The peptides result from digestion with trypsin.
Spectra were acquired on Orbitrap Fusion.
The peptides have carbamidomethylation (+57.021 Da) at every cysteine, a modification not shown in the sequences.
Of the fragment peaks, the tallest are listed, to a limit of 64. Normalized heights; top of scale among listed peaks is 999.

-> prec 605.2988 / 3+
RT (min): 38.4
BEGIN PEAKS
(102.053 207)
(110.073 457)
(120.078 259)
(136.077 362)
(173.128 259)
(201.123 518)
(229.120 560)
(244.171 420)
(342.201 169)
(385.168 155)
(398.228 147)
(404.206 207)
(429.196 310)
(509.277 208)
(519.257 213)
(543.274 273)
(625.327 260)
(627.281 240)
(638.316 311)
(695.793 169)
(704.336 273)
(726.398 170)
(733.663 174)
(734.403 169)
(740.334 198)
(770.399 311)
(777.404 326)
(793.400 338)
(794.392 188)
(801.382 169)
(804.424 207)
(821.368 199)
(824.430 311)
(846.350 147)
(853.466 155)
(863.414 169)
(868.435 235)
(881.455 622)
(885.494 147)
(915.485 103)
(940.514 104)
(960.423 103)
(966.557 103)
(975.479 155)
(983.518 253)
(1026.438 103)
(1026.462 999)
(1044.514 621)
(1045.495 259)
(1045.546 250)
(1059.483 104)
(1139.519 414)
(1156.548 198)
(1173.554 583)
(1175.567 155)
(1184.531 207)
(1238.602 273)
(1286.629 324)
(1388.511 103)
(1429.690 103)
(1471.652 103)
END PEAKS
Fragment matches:
509.28,y(4)
638.32,y(5) +E
824.43,y(7) +SV
881.46,y(8) +G
1044.51,y(9) +Y
1173.55,y(10) +E
1286.63,y(11) +L
793.40,y(14)^2 +ADL
229.12,b(2) +VE
770.40,b(7)
404.21,y(7)-17^2
1156.55,y(10)-17
1059.48,b(10)-18
201.12,a(2)
429.20,EADL internal
110.07,imm. H
136.08,imm. Y
Match: VEADLLEYGSVEQHPK (secure)
Modifications: none; Elemental formula: C80H124N20O28; Intensity explained: 40%; Bonds covered: 8 of 15; Order taken from the database: V1-E2, A3-L5, S10-V11, Q13-K16